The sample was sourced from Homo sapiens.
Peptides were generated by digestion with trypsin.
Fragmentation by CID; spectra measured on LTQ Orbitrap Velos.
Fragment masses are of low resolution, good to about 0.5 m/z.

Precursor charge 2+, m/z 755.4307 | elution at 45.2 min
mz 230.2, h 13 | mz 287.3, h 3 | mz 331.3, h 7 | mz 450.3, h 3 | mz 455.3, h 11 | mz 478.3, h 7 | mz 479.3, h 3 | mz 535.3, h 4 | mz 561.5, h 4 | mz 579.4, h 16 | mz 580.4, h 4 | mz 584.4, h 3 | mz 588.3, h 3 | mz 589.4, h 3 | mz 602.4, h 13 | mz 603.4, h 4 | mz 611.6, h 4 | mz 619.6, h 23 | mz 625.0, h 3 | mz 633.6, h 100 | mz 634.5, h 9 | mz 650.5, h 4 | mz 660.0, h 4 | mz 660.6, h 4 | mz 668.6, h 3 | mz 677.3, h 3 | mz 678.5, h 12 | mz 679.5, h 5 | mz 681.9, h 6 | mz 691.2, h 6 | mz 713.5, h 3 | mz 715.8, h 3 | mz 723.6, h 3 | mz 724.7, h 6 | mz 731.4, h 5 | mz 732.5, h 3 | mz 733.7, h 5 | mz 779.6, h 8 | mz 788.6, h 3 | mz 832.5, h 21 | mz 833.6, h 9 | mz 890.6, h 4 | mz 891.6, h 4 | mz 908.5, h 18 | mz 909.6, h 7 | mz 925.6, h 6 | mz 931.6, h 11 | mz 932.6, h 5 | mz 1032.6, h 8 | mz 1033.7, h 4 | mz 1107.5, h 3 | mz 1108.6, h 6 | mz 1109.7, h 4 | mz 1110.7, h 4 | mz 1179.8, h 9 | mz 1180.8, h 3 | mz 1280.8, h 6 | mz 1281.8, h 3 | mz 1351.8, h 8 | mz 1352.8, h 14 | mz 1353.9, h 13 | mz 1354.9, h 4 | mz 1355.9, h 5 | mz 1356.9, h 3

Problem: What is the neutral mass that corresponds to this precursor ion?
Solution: 1508.847 Da, from (m/z − 1.00728) × 2.

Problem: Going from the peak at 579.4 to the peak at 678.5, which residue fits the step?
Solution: A residue mass of 99.1, that of valine (V), matches the observed gap of 99.1.

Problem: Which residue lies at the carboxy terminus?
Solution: Glutamate, E.

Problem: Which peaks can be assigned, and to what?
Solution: 331.3 b1, 450.3 a2, 478.3 b2, 479.3 b2 isotope, 561.5 b3-H2O, 579.4 b3, 580.4 b3 isotope, 584.4 y3-H2O, 602.4 y3, 603.4 y3 isotope, 633.6 b7 2+, 650.5 a4, 660.6 b4-H2O, 678.5 b4, 679.5 b4 isotope, 713.5 y4-H2O, 731.4 y4, 779.6 b5, 832.5 y5, 833.6 y5 isotope, 890.6 b6-H2O, 908.5 b6, 909.6 b6 isotope, 931.6 y6, 932.6 y6 isotope, 1032.6 y7, 1033.7 y7 isotope, 1179.8 y8, 1180.8 y8 isotope

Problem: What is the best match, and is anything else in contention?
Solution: (tmt)-TFTVTEK(tmt)PE (99%)

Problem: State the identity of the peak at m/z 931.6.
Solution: For m/z 931.6, the assignment is y6: the last 6 residues (VTEKPE), charge 1+.

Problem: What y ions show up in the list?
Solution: y3, y4, y5, y6, y7 and y8.